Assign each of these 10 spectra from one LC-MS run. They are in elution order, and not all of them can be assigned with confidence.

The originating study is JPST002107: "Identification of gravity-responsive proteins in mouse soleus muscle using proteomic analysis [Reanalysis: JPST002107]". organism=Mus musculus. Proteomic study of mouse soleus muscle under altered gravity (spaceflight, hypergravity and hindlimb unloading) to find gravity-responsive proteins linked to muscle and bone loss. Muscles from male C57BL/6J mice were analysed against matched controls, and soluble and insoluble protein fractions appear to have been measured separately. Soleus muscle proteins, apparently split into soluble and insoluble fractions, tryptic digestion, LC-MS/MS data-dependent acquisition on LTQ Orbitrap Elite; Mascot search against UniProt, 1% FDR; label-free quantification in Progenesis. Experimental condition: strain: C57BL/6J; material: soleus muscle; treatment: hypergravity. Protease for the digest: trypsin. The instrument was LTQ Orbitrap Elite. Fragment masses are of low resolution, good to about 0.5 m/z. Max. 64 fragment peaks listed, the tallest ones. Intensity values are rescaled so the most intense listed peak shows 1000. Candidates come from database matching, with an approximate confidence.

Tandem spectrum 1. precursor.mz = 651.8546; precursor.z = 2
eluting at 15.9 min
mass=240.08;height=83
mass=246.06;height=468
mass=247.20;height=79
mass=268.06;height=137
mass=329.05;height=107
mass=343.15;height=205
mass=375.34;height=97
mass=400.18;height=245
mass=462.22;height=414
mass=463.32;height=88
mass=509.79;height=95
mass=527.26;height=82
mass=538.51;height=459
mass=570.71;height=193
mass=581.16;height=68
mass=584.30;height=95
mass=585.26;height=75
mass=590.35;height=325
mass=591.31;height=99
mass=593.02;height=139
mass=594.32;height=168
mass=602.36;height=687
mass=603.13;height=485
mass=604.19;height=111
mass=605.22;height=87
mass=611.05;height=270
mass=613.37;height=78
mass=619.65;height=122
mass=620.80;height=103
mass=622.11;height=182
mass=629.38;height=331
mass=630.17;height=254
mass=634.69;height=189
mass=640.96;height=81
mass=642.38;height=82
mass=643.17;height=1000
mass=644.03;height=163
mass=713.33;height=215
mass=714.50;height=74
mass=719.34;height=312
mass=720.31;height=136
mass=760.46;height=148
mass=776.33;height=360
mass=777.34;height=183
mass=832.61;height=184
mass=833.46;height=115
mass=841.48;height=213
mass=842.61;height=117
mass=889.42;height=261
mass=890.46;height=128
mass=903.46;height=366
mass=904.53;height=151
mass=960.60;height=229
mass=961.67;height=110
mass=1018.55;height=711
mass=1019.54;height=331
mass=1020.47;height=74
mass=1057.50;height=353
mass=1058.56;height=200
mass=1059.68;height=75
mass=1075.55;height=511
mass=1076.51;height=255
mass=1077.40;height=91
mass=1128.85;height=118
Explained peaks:
246.06	y2+
343.15	b3+
462.22	y4+
463.32	y4+ 13C
527.26	b5+
538.51	y9++
590.35	y5+
591.31	y5+ 13C
602.36	y10++
643.17	p-H2O++
713.33	b6+
714.50	b6+ 13C
776.33	y6+
777.34	y6+ 13C
841.48	b7+
842.61	b7+ 13C
889.42	y7+
890.46	y7+ 13C
960.60	y8+
961.67	y8+ 13C
1057.50	b9+
1058.56	b9+ 13C
1075.55	y9+
1076.51	y9+ 13C
Proposed peptide: VKDALE[Carbamidomethyl]KSEAR
ID confidence: doubtful
Alternative assignments: VKD[Carbamidomethyl]ALEKSEAR - doubtful; VK[Carbamidomethyl]DALEKSEAR - doubtful
Positional isomers that this scan does not fully resolve.

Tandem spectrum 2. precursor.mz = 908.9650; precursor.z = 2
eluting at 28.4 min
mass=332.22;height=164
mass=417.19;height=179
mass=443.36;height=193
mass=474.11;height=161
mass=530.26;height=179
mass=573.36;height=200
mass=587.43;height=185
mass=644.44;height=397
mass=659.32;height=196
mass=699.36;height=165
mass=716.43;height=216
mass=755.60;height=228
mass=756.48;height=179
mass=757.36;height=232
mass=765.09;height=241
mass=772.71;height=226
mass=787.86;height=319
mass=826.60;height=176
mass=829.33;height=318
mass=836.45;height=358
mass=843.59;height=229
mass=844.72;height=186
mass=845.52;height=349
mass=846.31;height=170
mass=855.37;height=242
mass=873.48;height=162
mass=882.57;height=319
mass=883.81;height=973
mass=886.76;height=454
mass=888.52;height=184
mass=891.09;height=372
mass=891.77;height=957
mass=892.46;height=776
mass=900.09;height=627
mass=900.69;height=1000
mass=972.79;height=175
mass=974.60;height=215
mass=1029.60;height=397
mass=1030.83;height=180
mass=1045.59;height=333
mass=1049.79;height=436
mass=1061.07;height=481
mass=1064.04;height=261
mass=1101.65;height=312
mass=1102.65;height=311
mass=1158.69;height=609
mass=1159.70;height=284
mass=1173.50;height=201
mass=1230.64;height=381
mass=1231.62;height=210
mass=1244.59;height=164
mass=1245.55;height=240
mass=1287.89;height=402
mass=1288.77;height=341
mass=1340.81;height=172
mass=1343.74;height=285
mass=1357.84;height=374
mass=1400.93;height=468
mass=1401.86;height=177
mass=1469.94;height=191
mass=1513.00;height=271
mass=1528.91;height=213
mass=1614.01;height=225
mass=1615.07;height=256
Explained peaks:
332.22	y2+
417.19	b3+
443.36	y3-NH3+
530.26	b4+
573.36	y4+
587.43	b9++
644.44	y5+
659.32	b5+
755.60	y6-NH3+
765.09	y12++
772.71	y6+
829.33	y13++
900.09	p-H2O++
900.69	y7+
1029.60	y8+
1045.59	b8+
1158.69	y9+
1159.70	y9+ 13C
1173.50	b9+
1244.59	b10+
1287.89	y10+
1288.77	y10+ 13C
1340.81	b11-NH3+
1357.84	b11+
1400.93	y11+
1401.86	y11+ 13C
1528.91	y12+
Proposed peptide: C[Carbamidomethyl]KQLEEEQQALQK[Carbamidomethyl]K
ID confidence: tentative
Alternative assignments: C[Carbamidomethyl]KQLEEEQQALQKK[Carbamidomethyl] - doubtful
Positional isomers that this scan does not fully resolve.

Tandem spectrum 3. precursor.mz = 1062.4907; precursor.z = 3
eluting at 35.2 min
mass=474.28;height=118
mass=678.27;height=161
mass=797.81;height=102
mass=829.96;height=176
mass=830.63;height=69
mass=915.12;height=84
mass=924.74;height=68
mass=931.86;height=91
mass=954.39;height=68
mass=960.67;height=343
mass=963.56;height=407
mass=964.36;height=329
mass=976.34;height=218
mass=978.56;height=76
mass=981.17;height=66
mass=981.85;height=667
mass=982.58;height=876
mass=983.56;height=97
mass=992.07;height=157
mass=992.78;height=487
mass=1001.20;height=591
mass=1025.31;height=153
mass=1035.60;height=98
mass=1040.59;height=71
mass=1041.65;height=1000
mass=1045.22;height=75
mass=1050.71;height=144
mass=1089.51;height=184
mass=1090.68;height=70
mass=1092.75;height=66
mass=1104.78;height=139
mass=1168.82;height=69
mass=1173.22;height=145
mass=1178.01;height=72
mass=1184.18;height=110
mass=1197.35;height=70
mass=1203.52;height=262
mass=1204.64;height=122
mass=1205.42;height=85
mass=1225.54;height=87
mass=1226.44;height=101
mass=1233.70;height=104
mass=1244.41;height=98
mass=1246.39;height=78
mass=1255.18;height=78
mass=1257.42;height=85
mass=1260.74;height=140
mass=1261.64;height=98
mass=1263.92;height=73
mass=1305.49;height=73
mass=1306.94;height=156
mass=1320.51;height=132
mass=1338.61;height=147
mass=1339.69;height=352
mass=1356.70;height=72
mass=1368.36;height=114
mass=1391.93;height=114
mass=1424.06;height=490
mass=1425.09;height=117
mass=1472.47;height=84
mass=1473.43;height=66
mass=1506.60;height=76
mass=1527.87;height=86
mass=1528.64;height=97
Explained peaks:
474.28	y4+
678.27	y6+
829.96	y17++
915.12	y19++
954.39	y20-H2O++
963.56	y20++
976.34	y9+
978.56	b12+
981.85	y32+++
992.07	y21++
1001.20	y33+++
1035.60	b13+
1089.51	y10+
1090.68	y10+ 13C
1104.78	y24++
1168.82	y25++
1197.35	y26++
1203.52	b15+
1204.64	b15+ 13C
1225.54	y27++
1320.51	y13+
1338.61	y29++
1339.69	b17-H2O+
1356.70	b32++
1424.06	y31++
1472.47	y32++
1506.60	b35++
Proposed peptide: GGAGPP[Oxidation]GPEGGKGPAGPP[Oxidation]GPP[Oxidation]GASGSP[Oxidation]GLQGM[Oxidation]P[Oxidation]GER
ID confidence: leaning
Alternative assignments: GGAGPP[Oxidation]GPEGGKGPAGPP[Oxidation]GP[Oxidation]PGASGSP[Oxidation]GLQGM[Oxidation]P[Oxidation]GER - doubtful
Positional isomers that this scan does not fully resolve.

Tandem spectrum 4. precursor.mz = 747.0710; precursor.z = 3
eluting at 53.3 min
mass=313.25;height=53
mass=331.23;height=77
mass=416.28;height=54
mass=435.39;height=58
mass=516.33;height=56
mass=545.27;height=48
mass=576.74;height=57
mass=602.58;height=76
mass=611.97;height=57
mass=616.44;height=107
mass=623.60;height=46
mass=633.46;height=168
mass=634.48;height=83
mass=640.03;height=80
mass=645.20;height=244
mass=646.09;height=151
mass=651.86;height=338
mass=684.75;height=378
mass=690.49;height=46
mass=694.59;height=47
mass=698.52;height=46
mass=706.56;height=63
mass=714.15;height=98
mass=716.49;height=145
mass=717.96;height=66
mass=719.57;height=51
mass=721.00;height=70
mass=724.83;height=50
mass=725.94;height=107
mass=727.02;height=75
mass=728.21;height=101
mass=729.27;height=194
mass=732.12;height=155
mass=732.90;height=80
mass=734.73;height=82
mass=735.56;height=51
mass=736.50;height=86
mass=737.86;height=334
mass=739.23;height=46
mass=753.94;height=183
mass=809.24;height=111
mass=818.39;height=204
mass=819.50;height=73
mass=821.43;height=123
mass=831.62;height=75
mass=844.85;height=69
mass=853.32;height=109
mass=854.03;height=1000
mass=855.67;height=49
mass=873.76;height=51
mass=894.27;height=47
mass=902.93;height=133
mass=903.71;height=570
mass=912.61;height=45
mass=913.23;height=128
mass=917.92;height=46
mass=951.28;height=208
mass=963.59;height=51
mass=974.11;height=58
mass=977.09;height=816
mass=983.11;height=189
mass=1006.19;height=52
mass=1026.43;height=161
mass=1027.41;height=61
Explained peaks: -
Proposed peptide: unidentified

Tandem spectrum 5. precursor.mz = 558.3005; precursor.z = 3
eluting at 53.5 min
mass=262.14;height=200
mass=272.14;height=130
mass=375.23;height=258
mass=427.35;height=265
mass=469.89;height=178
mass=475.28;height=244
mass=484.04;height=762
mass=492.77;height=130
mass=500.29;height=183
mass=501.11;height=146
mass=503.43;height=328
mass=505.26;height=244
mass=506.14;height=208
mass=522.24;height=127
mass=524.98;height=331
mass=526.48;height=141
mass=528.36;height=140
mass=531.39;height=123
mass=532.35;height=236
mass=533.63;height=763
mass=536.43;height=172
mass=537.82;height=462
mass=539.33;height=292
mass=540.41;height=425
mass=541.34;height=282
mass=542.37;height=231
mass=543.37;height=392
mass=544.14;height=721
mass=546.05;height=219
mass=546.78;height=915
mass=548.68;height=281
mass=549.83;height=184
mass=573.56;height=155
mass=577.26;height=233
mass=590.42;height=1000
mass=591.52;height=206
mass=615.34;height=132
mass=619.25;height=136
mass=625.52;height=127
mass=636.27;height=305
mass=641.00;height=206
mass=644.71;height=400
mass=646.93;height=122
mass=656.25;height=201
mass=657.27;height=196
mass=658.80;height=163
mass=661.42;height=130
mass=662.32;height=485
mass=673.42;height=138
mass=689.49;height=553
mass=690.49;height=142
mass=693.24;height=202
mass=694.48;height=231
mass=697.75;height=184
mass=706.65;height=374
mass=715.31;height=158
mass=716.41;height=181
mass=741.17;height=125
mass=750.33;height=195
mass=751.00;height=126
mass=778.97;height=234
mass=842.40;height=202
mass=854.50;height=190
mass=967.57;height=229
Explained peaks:
262.14	y2+
375.23	y3+
484.04	b8-H2O++
492.77	b8++ or y9-H2O++
503.43	y4+
543.37	b4+
590.42	y5+
591.52	y5+ 13C
689.49	y6+
690.49	y6+ 13C
706.65	b12++
716.41	y12++
Proposed peptide: QLDE[Carbamidomethyl]KEALVSQLSR
ID confidence: doubtful
Alternative assignments: QLDEK[Carbamidomethyl]EALVSQLSR - doubtful; QLDEKE[Carbamidomethyl]ALVSQLSR - doubtful; QLD[Carbamidomethyl]EKEALVSQLSR - doubtful
Positional isomers that this scan does not fully resolve.

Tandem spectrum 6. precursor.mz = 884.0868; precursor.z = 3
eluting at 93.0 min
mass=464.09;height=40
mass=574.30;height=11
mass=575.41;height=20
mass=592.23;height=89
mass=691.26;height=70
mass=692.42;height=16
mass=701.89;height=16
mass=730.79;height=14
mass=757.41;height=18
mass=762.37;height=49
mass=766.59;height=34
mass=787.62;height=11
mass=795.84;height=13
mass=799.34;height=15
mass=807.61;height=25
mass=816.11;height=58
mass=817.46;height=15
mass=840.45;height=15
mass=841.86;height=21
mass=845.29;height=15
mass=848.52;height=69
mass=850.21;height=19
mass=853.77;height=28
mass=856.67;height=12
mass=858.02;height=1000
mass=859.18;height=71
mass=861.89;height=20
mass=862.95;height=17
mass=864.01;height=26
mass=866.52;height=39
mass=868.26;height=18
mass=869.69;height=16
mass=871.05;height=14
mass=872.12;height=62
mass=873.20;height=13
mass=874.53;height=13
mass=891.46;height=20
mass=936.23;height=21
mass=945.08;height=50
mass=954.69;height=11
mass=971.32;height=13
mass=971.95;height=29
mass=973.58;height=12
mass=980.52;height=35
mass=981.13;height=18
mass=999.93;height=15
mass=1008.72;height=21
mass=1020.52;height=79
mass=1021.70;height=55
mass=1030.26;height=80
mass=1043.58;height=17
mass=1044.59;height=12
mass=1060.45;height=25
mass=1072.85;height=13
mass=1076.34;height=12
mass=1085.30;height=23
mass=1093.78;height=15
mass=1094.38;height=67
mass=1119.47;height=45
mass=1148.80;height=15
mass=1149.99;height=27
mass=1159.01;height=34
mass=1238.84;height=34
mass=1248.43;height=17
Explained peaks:
464.09	y3+
592.23	y4+
691.26	y5+
692.42	y5+ 13C
762.37	y6+
816.11	b14++
945.08	b16++
980.52	b17++
1020.52	y8+
1021.70	y8+ 13C
1030.26	b18++
1060.45	b9+
1119.47	y9+
Proposed peptide: [Carbamyl]-KKMDADLSQLQTEVEEAVQEC[Carbamidomethyl]R
ID confidence: tentative
Alternative assignments: K[Carbamyl]KMDADLSQLQTEVEEAVQEC[Carbamidomethyl]R - doubtful; KK[Carbamyl]MDADLSQLQTEVEEAVQEC[Carbamidomethyl]R - doubtful
Positional isomers that this scan does not fully resolve.

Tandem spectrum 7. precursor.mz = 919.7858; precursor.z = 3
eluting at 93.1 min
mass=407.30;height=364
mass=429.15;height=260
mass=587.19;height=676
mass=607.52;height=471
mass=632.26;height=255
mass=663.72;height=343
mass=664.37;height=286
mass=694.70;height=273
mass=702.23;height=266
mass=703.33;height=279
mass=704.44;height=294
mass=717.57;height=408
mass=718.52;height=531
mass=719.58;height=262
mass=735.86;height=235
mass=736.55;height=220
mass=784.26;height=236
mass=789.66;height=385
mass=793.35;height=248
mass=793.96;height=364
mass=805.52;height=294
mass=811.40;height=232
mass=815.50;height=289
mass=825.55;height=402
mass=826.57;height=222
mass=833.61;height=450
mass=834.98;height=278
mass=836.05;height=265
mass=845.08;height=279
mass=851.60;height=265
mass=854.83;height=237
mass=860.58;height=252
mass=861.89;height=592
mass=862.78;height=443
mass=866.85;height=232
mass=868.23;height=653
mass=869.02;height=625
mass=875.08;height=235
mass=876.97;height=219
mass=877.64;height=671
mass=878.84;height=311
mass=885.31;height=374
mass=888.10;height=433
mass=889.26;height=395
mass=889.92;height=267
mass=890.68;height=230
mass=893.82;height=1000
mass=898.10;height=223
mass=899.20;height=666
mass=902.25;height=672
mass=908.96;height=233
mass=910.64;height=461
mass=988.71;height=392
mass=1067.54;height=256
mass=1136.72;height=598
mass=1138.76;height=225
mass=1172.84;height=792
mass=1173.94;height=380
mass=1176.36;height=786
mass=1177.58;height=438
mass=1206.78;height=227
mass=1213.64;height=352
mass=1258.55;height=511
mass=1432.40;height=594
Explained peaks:
407.30	y3+
607.52	b9++
663.72	b10++
703.33	y6-NH3+
735.86	b12++
784.26	b13-H2O++
793.35	b13++
811.40	y21+++
815.50	y7-H2O+
833.61	y7+
885.31	b6+
1172.84	y10+
1173.94	y10+ 13C
1176.36	b20++
1213.64	b9+
Proposed peptide: YYRSPW[Dioxidation]EQAIGSDPELLEALYPK
ID confidence: doubtful

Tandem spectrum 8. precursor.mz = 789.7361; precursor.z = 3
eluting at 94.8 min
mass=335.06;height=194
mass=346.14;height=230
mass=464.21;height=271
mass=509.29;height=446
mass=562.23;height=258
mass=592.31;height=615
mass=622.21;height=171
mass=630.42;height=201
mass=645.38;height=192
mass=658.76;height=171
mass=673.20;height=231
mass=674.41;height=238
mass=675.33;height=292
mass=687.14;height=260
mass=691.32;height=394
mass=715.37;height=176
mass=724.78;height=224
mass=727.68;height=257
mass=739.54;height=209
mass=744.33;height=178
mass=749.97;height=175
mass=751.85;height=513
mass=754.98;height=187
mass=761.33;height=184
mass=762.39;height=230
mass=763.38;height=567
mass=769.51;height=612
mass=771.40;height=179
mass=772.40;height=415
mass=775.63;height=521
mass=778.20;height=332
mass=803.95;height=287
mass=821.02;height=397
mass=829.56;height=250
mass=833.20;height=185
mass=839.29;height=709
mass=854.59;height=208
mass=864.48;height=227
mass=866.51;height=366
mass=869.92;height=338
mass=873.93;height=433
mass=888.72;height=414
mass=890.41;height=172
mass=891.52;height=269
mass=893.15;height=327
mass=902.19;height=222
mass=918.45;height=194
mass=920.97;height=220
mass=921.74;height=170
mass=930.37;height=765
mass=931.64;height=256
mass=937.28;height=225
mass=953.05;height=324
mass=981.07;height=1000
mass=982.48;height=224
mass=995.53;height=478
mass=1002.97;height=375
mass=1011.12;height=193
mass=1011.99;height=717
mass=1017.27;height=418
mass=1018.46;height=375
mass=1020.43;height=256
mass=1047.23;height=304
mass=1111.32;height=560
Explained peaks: -
Proposed peptide: unknown

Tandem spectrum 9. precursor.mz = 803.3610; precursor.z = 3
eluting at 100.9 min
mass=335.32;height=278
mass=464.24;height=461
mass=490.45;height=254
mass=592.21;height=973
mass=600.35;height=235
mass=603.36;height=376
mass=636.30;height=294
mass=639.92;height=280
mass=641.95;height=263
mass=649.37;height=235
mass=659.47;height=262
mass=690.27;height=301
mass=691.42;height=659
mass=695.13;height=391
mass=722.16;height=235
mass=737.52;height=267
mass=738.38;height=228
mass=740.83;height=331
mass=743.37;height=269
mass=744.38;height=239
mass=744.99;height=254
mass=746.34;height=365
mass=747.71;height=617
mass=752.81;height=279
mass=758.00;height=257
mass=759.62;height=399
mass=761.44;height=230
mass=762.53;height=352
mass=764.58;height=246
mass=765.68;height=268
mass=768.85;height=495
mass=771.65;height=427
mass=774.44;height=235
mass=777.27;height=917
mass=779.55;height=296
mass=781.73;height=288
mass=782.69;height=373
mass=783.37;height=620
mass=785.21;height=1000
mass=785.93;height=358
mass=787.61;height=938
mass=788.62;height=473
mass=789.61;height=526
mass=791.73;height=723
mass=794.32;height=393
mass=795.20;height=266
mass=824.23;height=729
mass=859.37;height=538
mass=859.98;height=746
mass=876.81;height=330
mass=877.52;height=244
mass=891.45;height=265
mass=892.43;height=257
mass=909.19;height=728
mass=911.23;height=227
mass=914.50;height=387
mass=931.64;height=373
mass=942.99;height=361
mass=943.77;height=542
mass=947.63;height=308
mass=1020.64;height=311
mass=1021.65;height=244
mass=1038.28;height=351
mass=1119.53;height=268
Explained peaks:
335.32	y2+
464.24	y3+
592.21	y4+
603.36	b5+
690.27	b6+
691.42	y5+
695.13	b12++
759.62	b13++
762.53	y6+
824.23	b14++
859.37	b15++
891.45	y7+
909.19	b16++
931.64	b8+
1020.64	y8+
1021.65	y8+ 13C
1119.53	y9+
Proposed peptide: [Carbamidomethyl]-MDADLSQLQTEVEEAVQEC[Carbamidomethyl]R
ID confidence: tentative
Alternative assignments: M[Carbamidomethyl]DADLSQLQTEVEEAVQEC[Carbamidomethyl]R - doubtful
Positional isomers that this scan does not fully resolve.

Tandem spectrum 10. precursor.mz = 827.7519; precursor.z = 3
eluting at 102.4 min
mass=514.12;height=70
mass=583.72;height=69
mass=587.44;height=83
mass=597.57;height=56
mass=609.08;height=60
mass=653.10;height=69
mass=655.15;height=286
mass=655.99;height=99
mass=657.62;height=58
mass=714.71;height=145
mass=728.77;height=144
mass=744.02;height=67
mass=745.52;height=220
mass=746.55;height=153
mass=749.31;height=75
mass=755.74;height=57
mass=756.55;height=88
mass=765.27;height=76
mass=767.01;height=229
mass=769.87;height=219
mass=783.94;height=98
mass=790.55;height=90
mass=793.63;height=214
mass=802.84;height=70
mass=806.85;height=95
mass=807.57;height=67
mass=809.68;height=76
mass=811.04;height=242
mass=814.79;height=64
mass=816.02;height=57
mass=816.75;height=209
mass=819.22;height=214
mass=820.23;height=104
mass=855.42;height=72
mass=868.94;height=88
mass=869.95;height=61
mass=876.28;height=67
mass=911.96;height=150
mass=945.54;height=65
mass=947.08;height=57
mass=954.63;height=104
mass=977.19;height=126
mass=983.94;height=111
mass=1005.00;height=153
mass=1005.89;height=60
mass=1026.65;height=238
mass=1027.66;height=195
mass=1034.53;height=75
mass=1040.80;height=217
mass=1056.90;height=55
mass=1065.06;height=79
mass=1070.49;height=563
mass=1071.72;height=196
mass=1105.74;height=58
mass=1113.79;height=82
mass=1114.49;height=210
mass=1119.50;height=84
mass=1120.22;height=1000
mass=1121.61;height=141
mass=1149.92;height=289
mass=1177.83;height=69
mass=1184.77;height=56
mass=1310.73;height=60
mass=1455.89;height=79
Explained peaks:
514.12	y10++
587.44	y11++
597.57	b12++
655.15	b13++
728.77	b14++
745.52	y7+
816.75	y8+
868.94	b17++
876.28	y16++
911.96	y17++
947.08	y18++
1026.65	y10+
1027.66	y10+ 13C
1034.53	b20++
1070.49	b21++
1113.79	y21++
1119.50	b22++
1184.77	y23++
1455.89	b14+
Proposed peptide: IAAFADAAVDPIDFPLAPAYAVPK plus a potassium ion in place of a proton (+37.956 Da), site not determined
ID confidence: tentative